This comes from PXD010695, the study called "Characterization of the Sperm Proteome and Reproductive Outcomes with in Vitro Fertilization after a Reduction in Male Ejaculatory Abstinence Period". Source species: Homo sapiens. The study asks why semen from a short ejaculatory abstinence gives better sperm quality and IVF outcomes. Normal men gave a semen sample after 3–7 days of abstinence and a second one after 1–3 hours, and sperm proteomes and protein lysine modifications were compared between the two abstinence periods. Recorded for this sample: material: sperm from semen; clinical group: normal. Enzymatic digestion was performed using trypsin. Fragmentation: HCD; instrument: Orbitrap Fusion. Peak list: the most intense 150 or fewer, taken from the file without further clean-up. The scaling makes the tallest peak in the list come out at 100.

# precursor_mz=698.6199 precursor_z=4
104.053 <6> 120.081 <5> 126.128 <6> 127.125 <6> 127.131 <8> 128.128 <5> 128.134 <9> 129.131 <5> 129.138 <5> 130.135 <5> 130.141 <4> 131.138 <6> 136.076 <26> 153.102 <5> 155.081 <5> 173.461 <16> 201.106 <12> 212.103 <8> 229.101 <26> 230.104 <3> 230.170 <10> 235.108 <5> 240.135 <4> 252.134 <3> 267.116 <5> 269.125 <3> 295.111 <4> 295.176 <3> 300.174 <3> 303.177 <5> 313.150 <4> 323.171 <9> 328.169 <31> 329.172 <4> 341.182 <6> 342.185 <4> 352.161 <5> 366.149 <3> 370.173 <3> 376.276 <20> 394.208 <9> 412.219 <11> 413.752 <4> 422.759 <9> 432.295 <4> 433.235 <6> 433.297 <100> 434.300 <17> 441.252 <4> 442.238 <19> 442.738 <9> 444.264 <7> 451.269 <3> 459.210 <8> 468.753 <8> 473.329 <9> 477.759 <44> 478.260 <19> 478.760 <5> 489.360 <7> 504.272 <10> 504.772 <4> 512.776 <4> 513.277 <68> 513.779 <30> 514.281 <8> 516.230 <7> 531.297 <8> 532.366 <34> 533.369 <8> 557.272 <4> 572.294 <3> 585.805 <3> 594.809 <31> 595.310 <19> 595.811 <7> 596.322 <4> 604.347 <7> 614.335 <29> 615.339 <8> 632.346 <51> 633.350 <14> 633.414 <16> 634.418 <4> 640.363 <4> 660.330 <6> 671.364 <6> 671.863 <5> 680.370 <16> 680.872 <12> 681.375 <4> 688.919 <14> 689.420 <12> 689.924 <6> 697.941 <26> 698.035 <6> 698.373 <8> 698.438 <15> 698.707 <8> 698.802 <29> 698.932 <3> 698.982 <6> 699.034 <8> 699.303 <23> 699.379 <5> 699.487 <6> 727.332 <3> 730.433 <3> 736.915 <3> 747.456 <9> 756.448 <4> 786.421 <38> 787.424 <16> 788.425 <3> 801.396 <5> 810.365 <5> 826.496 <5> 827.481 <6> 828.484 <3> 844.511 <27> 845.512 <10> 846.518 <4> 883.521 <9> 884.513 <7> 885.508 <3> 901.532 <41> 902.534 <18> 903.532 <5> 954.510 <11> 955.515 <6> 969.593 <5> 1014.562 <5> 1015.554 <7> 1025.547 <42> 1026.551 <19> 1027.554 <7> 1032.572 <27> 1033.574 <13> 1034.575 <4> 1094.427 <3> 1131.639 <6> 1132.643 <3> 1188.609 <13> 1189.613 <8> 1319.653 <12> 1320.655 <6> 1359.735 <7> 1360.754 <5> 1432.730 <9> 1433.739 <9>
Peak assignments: 376.276 is y1, 433.297 is y2, 532.366 is y3, 633.414 is y4, 747.456 is y5, 844.511 is y6, 422.759 is y6(2+), 901.532 is y7, 451.269 is y7(2+), 1032.572 is y8, 1131.639 is y9, 1359.735 is y11, 680.370 is y11(2+), 736.915 is y12(2+), 444.264 is b2, 531.297 is b3, 632.346 is b4, 786.421 is b6, 954.510 is b8, 1025.547 is b9, 1188.609 is b10, 1319.653 is b11, 1432.730 is b12, 730.433 is y5-NH3, 826.496 is y6-H2O, 827.481 is y6-NH3, 413.752 is y6-H2O(2+), 883.521 is y7-H2O, 1014.562 is y8-H2O, 1015.554 is y8-NH3, 671.364 is y11-H2O(2+), 614.335 is b4-H2O, 604.347 is a4, 155.081 is int(PG), 201.106 is int(PM-CO), 212.103 is int(PN), 229.101 is int(PM), 235.108 is int(AY), 240.135 is int(PAA), 252.134 is int(PGP), 267.116 is int(YM-CO), 269.125 is int(GPN), 295.111 is int(YM), 313.150 is int(PNT), 323.171 is int(PGPA), 328.169 is int(PMV), 342.185 is int(MLP), 366.149 is int(AYM), 370.173 is int(GPNT), 394.208 is int(PGPAA), 412.219 is int(PNTV), 441.252 is int(LPMV), 459.210 is int(PMVM), 516.230 is int(PMVMG), 557.272 is int(PGPAAY), 104.053 is M immonium, 136.076 is Y immonium, 230.170 is whole tag, 126.128 is reporter ion, 127.125 is reporter ion, 127.131 is reporter ion, 128.128 is reporter ion, 128.134 is reporter ion, 129.131 is reporter ion, 129.138 is reporter ion, 130.135 is reporter ion, 130.141 is reporter ion, 131.138 is reporter ion, 230.104 is int(PM) iso1, 329.172 is int(PMV) iso1, 434.300 is y2 iso1, 533.369 is y3 iso1, 615.339 is b4-H2O iso1, 633.350 is b4 iso1, 634.418 is y4 iso1, 671.863 is y11-H2O(2+) iso1, 680.872 is y11(2+) iso1, 681.375 is y11(2+) iso2, 787.424 is b6 iso1, 788.425 is b6 iso2, 828.484 is y6-NH3 iso1, 845.512 is y6 iso1, 846.518 is y6 iso2, 902.534 is y7 iso1, 903.532 is y7 iso2, 955.515 is b8 iso1, 1026.551 is b9 iso1, 1027.554 is b9 iso2, 1033.574 is y8 iso1, 1034.575 is y8 iso2, 1132.643 is y9 iso1, 1189.613 is b10 iso1, 1320.655 is b11 iso1, 1433.739 is b12 iso1
ID: (tmt)-VDSTPGPAAYMLPMVMGPNTVGK(tmt)
Assignment confidence: 0.99
Modified residues: a TMT 6/10/11-plex tag on the N-terminus and a TMT 6/10/11-plex tag on K23 | Monoisotopic mass: 2790.4524 Da | Intensity explained: 64% | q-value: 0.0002 | From protein: Ciliary microtubule associated protein 1A (CIMAP1A, Q96PU9) | Protein positions: 133-155 | Organism: Homo sapiens | Neutral mass: 2790.450 Da | Residues whose order the peaks leave open: V1-D2, P5-G6, P7-A8, P13-M14